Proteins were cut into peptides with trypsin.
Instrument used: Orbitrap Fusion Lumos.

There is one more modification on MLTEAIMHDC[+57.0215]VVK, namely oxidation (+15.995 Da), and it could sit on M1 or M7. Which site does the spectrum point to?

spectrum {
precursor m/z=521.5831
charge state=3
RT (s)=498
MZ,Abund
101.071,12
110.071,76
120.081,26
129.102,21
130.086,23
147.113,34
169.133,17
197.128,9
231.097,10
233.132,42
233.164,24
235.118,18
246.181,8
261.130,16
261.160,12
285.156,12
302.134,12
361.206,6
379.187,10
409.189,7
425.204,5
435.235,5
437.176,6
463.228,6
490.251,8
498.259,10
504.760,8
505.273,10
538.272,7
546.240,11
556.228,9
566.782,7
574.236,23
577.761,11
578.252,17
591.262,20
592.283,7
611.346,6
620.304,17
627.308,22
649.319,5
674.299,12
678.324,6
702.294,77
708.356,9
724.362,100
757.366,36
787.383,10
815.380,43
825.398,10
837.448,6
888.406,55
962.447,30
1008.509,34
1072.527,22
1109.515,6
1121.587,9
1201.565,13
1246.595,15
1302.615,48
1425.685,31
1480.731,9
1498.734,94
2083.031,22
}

It sits on M1: M[+15.9949]LTEAIMHDC[+57.0215]VVK. M1 fits y7 at 888.406, y9 at 1072.527 and y11 at 1302.615; the alternative, M7, fails to.

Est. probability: 0.99
Matched peaks: y1 = 147.113 | y2 = 246.181 | y4 = 505.273 | y5 = 620.304 | y6 = 757.366 | y6++ = 379.187 | y7 = 888.406 | y9 = 1072.527 | y10 = 1201.565 | y11 = 1302.615 | y12++ = 708.356 | b2 = 261.130 | y1-H2O = 129.102 | y1-NH3 = 130.086 | y10-H2O++ = 592.283 | b2-CH4SO = 197.128 | b5-CH4SO = 498.259 | a2 = 233.132 | internal TEA = 302.134 | imm. H = 110.071